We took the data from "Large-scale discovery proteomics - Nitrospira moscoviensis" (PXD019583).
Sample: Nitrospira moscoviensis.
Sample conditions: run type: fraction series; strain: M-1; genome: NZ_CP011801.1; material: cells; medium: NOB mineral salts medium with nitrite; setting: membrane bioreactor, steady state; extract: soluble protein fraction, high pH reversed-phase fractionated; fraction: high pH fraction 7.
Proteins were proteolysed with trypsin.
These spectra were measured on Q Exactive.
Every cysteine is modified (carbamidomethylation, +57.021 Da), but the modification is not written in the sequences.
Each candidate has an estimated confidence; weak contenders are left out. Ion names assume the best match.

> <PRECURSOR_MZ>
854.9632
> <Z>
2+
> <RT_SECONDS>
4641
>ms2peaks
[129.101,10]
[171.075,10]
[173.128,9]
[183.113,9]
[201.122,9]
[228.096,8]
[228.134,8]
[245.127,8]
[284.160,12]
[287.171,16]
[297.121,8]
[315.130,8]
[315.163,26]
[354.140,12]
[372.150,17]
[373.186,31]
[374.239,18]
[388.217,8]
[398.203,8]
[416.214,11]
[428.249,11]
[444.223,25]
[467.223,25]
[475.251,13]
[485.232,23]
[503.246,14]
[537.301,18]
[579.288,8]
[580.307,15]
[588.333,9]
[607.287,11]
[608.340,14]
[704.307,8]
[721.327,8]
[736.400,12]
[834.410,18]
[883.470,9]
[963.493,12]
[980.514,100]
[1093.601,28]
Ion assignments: 374.239 y3; 537.301 y4; 608.340 y5; 736.400 y6; 883.470 y7; 980.514 y8; 1093.601 y9; 201.122 b2; 503.246 b6; 129.101 y1-H2O; 963.493 y8-NH3; 183.113 b2-H2O; 284.160 b3-H2O; 485.232 b6-H2O; 173.128 a2; 475.251 a6; 228.134 int. NL; 245.127 int. PF; 315.163 int. SGGI; 373.186 int. PFQ; 444.223 int. PFQA; 607.287 int. PFQAY; 721.327 int. PFQAYN
Interpretation: ISTSGGIIPFQAYNLK (99%)
PTMs: none
Calculated monoisotopic mass: 1707.9196 Da
Error: -4.5 ppm
Explained intensity: 68%
Cleavages seen: 9 of 15
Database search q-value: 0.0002
Source protein: Iron-sulfur cluster carrier protein (nubp, A0A0K2GGU8)
Protein positions: 111-126
Protein's organism: Nitrospira moscoviensis
Neutral mass: 1707.912 Da